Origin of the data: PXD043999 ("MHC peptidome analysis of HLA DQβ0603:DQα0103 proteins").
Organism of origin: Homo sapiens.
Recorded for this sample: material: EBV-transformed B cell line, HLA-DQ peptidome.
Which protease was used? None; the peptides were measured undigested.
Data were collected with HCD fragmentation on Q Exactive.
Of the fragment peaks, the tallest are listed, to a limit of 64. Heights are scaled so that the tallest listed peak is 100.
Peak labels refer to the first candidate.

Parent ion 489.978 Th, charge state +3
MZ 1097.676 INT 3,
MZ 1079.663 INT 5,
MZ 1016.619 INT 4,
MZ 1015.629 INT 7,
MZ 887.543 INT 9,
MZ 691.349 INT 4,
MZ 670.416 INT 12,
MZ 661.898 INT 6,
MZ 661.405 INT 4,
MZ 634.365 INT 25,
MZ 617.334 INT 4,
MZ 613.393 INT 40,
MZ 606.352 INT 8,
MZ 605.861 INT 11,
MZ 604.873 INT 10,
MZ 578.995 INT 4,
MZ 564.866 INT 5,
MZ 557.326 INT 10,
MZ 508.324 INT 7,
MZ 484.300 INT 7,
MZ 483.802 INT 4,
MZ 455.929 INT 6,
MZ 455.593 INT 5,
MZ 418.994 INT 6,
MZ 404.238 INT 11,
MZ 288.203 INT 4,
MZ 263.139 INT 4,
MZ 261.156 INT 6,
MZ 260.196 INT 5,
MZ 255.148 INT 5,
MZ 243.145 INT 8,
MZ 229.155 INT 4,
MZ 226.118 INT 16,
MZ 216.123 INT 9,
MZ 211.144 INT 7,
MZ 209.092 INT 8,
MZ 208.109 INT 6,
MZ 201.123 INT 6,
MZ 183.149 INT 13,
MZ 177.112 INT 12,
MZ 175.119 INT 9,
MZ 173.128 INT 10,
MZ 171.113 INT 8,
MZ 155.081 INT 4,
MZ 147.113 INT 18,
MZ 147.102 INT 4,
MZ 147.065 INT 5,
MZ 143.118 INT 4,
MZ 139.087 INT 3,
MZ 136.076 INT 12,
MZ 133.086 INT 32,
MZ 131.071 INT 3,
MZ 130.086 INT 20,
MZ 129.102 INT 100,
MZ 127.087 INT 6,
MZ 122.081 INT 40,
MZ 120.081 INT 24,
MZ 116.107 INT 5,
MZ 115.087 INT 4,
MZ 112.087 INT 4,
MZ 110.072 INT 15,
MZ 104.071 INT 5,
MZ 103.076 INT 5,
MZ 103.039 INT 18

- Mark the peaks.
  y_1+ +K 147.113, y_2+ +L 260.196, y_7+ 887.543, y_8+ +K 1015.629, y_8++ 508.324, y_9++ +L 564.866, y_10++ +P 613.393, y_11++ +N 670.416, b_2+ +KN 243.145, b_10++ 604.873, b_11++ +L 661.405, y_1-H2O+ 129.102, y_1-NH3+ 130.086, y_11-NH3++ 661.898, b_2-NH3+ 226.118, precursor-NH3+++ 484.300, R-NH3 immonium 112.087

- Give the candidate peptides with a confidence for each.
  KNPLKNLRIMLK (0.99)

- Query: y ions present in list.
  y1, y2, y7, y8, y9, y10 and y11.